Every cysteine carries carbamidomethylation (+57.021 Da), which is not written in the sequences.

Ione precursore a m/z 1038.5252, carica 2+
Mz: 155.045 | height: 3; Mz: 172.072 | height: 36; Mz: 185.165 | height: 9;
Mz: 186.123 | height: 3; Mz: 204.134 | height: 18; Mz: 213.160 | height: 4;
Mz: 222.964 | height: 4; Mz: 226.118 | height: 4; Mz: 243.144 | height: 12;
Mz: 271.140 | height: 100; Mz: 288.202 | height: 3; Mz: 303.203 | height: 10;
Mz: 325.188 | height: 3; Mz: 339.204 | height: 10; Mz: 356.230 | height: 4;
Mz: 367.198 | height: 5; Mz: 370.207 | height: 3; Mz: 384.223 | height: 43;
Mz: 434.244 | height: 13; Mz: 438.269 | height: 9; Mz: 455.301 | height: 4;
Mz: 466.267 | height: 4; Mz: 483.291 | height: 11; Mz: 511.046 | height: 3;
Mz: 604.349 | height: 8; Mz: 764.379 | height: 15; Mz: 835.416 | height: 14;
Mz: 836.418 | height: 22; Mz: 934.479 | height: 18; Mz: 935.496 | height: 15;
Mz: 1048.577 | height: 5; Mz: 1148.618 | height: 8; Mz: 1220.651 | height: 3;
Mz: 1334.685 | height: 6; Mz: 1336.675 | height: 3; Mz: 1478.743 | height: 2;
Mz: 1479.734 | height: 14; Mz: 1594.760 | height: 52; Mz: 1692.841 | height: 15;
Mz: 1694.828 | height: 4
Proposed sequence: GNVLVDGSDATIVACGLMVGK, 99%
Molecular formula: C87H150N24O30S2
Calculated mass: 2075.0391 Da
Matched intensity: 70%
From protein: Transketolase, C-terminal subunit (tktB, A0A060HS98)
Identified fragments: b3+ (271.140), b4+ (384.223), b2+ (172.072), y9+ (934.479), y2+ (204.134), y17+ (1692.841), y7+ (764.379), y8+ (835.416), y4+ (434.244), a3+ (243.144), b5+ (483.291), y3+ (303.203), int VL-CO (185.165), y11+ (1148.618), y6+ (604.349), y13+ (1334.685), b4-NH3+ (367.198), int VL (213.160), a4+ (356.230), b5-NH3+ (466.267), a5+ (455.301), y2-H2O+ (186.123), b2-NH3+ (155.045), y15+ (1478.743)

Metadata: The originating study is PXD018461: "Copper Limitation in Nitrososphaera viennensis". Taxonomy: Nitrososphaera viennensis EN76. Recorded for this sample: strain: EN76; material: cells; treatment: copper limitation (TETA chelator); time: 13 days; extract: TRIzol protein extract. Proteins were proteolysed with trypsin. Acquisition was done on Q Exactive Plus. Fragments with a clear isotope pattern were recalculated as singly charged ions.